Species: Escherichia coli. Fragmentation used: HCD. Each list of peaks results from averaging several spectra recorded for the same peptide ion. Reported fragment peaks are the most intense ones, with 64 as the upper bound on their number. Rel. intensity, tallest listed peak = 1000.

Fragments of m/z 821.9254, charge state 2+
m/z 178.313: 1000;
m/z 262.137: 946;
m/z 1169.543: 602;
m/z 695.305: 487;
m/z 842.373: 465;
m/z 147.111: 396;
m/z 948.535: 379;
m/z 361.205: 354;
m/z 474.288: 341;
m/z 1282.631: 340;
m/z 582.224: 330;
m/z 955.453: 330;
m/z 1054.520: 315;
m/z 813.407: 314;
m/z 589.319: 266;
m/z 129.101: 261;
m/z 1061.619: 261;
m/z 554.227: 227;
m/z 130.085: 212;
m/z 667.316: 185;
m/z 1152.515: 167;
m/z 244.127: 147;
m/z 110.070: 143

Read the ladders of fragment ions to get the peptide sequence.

At charge 2+, a precursor m/z of 821.9254 gives a neutral mass of 1641.836 Da.

y ions read from the C-terminal end; the starting point is water plus a proton (19.018):
y1 147.111: +128.093 = K
y2 262.137: +115.026 = D
y3 361.205: +99.068 = V
y4 474.288: +113.083 = L/I
y5 589.319: +115.031 = D
y? 948.535: +359.216 = a gap, left open
y? 1061.619: +113.084 = L/I
Mass difference, last y ion to MH+: 581.22 = a gap, left open

b-ion series, N-terminus onward, starting at 1.007 (a proton):
b? 582.224: +581.217 = a gap, left open
b? 695.305: +113.081 = L/I
b? 842.373: +147.068 = F
b? 955.453: +113.080 = L/I
b? 1054.520: +99.067 = V
b? 1169.543: +115.023 = D
b? 1282.631: +113.088 = L/I
End of the b ladder to MH+ - H2O: 342.20 = a gap, left open

What the steps support is <581.217>LFLVDLVDK; they leave the rest open. Mass does not tell L from I, so L stands for either.

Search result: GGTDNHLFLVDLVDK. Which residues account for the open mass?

581.217: GGTDNH, 581.219 by calculation
The peptide's calculated mass is 1641.836 Da.

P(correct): 0.99
Assignments: 110.070 -> immonium H, 129.101 -> y1-H2O, 130.085 -> y1-NH3, 147.111 -> y1, 244.127 -> y2-H2O, 262.137 -> y2, 361.205 -> y3, 474.288 -> y4, 554.227 -> a6, 582.224 -> b6, 589.319 -> y5, 667.316 -> a7, 695.305 -> b7, 813.407 -> prec-NH3²⁺, 842.373 -> b8, 948.535 -> y8, 955.453 -> b9, 1054.520 -> b10, 1061.619 -> y9, 1152.515 -> b11-NH3, 1169.543 -> b11, 1282.631 -> b12